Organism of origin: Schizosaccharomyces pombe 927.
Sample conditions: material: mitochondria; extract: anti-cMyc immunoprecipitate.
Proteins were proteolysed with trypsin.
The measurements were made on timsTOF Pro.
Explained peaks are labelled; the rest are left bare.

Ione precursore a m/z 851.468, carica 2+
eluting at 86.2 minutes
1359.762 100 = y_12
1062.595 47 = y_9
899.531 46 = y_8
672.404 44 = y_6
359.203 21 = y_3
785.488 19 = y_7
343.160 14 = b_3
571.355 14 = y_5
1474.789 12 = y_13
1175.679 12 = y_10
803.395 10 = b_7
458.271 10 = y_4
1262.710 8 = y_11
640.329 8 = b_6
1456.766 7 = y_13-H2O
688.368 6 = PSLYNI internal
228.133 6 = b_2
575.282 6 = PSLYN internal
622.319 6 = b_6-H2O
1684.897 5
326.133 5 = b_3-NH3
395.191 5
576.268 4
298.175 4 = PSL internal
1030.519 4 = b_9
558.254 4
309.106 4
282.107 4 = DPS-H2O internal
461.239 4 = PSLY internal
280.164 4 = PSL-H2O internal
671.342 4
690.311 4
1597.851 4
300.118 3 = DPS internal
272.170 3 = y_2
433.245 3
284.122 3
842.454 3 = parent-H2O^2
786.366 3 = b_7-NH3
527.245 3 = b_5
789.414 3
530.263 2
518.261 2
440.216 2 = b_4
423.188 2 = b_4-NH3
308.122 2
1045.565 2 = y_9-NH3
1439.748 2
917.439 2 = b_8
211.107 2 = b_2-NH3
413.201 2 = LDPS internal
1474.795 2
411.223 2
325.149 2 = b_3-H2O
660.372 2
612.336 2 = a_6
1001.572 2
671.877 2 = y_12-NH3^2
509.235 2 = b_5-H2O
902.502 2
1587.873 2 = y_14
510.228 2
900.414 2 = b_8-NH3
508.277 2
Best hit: NLDPSLYNITLVSPR, 0.99
Modified residues: none; Explained intensity: 88%; Bonds covered: 13 of 14; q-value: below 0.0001